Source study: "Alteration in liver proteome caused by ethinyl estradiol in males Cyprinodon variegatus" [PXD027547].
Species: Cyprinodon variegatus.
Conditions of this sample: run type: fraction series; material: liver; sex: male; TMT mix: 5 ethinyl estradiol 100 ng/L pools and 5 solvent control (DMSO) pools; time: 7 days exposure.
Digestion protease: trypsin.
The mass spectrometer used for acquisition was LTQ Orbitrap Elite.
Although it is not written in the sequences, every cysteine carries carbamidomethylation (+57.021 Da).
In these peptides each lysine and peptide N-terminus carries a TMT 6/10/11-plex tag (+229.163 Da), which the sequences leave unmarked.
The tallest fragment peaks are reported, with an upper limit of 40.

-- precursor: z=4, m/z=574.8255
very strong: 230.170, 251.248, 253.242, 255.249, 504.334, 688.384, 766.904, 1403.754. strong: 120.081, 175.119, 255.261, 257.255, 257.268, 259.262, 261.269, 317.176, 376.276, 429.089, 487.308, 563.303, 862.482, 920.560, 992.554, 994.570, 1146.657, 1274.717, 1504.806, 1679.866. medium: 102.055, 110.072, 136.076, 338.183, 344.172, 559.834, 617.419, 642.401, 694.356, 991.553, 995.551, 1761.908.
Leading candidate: FADKPEAGEEFIQK (almost certain, 99%)
Elemental formula: C97[13C]12H169N20[15N]3O30
Intensity explained: 43%
Bond coverage: 9 of 13
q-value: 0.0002
Protein match: Hydroxyacyl-coenzyme A dehydrogenase, mitochondrial (A0A3Q2DM26)
Protein's organism: Cyprinodon variegatus
Peaks accounted for: immonium E at 102.055, immonium F at 120.081, cleaved tag at 230.170, y1 at 376.276, y2-NH3 at 487.308, y2 at 504.334, b3 at 563.303, y3 at 617.419, b10^2 at 766.904, b4 at 920.560, b6 at 1146.657, b8 at 1274.717, b9 at 1403.754, b11 at 1679.866